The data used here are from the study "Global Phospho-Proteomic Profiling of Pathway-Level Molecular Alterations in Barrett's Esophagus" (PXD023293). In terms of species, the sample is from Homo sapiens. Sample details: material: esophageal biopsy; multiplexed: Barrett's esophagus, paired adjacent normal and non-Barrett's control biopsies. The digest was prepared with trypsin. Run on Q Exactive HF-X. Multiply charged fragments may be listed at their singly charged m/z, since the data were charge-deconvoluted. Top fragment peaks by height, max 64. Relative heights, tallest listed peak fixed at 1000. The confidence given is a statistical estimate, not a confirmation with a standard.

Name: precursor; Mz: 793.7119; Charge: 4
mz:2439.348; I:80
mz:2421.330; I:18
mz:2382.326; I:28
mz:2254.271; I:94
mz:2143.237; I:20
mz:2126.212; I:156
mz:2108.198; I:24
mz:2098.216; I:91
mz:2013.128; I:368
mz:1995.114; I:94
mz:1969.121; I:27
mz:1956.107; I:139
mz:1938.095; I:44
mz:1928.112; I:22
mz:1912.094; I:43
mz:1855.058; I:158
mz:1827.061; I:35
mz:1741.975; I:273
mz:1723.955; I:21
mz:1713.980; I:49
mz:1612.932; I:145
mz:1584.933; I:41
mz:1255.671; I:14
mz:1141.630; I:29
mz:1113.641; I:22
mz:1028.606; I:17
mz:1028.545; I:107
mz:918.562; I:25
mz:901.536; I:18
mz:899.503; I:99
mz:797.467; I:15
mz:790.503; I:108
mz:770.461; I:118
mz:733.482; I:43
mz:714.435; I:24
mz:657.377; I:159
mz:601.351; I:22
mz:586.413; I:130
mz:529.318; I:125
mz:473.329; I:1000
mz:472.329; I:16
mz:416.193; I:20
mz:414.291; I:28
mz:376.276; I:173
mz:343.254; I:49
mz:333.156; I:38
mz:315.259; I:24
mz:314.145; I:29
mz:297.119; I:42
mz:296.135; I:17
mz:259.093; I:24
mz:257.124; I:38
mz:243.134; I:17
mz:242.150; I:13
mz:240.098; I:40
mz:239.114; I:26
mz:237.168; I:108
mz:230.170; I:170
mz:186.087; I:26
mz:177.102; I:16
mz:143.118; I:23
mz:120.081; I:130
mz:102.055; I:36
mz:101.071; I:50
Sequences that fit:
- [TMT6plex]-IADQLEELNK[TMT6plex]ELTGIQQGFLPK[TMT6plex] - high, 99%
Mods: a TMT 6/10/11-plex tag on the N-terminus, a TMT 6/10/11-plex tag on K10 and a TMT 6/10/11-plex tag on K22 | Error: +0.8 ppm | Explained intensity: 94% | Cleavages seen: 21 of 21 | Species: Homo sapiens | Neutral mass: 3170.818 Da | Stretches of unproven order: none
Peak labels:
y1+: 376.276
y2+: 473.329
y2++: 237.168
y3+: 586.413
y4+: 733.482
y5+: 790.503
y6+: 918.562
b1+: 343.254
b2+: 414.291
b3+: 529.318
b4+: 657.377
b5+: 770.461
b6+: 899.503
b7+: 1028.545
b8+: 1141.630
b9+: 1255.671
b10+: 1612.932
b11+: 1741.975
b12+: 1855.058
b13+: 1956.107
b14+: 2013.128
b15+: 2126.212
b16+: 2254.271
b17+: 2382.326
b18+: 2439.348
y6-NH3+: 901.536
b11-H2O+: 1723.955
b13-H2O+: 1938.095
b14-H2O+: 1995.114
b15-H2O+: 2108.198
b18-H2O+: 2421.330
a1+: 315.259
a8+: 1113.641
a10+: 1584.933
a11+: 1713.980
a12+: 1827.061
a13+: 1928.112
a15+: 2098.216
QG internal: 186.087
QL internal: 242.150
LE internal: 243.134
QQ internal: 257.124
EE internal: 259.093
QQG internal: 314.145
QGF internal: 333.156
NK[TMT6plex]E internal: 601.351
ELNK[TMT6plex] internal: 714.435
imm. Q: 101.071
imm. E: 102.055
imm. F: 120.081
tag ion: 230.170